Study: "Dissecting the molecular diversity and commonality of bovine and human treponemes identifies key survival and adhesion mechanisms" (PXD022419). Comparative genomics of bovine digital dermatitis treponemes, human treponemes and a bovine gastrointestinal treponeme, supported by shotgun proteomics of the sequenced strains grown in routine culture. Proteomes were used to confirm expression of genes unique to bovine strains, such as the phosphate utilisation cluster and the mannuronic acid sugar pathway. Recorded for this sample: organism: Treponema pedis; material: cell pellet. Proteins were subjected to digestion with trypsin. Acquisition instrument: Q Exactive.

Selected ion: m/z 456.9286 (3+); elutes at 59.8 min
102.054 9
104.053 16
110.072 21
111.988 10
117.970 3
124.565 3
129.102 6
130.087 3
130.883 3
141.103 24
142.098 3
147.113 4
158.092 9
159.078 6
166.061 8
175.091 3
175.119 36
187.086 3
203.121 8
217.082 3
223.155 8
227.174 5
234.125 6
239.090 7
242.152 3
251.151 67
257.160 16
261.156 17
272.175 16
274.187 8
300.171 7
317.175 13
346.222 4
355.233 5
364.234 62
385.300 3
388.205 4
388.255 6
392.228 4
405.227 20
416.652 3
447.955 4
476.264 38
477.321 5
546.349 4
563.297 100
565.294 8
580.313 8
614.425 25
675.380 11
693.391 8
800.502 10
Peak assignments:
y1: 175.119
y2: 274.187
y3: 405.227
y4: 476.264
y5: 563.297
b2: 251.151
b3: 364.234
b4: 477.321
b6: 693.391
y1-NH3: 158.092
y2-NH3: 257.160
y3-NH3: 388.205
b3-H2O: 346.222
b6-H2O: 675.380
a2: 223.155
internal-SA: 159.078
internal-SE: 217.082
internal-LL: 227.174
imm E: 102.054
imm M: 104.053
imm H: 110.072
Likeliest peptide: LHLLSEISAMVR
Assignment confidence: confident
Molecular formula: C60H105N17O17S
Monoisotopic mass: 1367.7595 Da
Mass error: +3.3 ppm
Matched intensity: 67%
Source protein: Glutamate--tRNA ligase (gltX, S5ZYS3)
Position in protein: 390-401
Measured neutral mass: 1367.764 Da
Residues whose order the peaks leave open: L1-H2, S5-E6